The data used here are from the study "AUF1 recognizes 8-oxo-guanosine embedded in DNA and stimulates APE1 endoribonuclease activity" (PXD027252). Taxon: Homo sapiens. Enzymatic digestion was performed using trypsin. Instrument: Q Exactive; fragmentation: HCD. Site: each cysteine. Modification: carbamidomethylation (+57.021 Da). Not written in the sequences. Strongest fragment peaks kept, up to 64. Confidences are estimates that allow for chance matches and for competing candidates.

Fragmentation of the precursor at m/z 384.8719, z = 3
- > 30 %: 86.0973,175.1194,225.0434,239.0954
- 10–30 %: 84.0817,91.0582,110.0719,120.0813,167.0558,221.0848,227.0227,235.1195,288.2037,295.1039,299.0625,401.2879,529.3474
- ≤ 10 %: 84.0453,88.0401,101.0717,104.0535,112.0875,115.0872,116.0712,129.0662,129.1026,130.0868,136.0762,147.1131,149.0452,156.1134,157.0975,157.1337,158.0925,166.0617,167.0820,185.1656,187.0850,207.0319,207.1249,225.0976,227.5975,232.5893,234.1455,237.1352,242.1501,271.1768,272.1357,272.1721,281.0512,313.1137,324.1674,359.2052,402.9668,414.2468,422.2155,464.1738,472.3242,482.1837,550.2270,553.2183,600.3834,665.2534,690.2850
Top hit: PHCSAAGAILR, 99%
Modified residues: only the fixed ones
Elemental formula: C48H81N17O14S
Monoisotopic mass: 1151.5870 Da
Precursor mass error: +6.0 ppm
Intensity explained: 32%
Bond coverage: 8 of 10
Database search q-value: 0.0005
Precursor neutral mass: 1151.594 Da
Peak labels:
mz,ion
86.0973,Imm-L/I
110.0719,Imm-H
112.0875,Imm-R-NH3
158.0925,y1-NH3
175.1194,y1
207.1249,a2
232.5893,b4-H2O^2
235.1195,b2
242.1501,int. GAI
271.1768,y2-NH3
288.2037,y2
401.2879,y3
464.1738,b4-H2O
472.3242,y4
482.1837,b4
529.3474,y5
553.2183,b5
600.3834,y6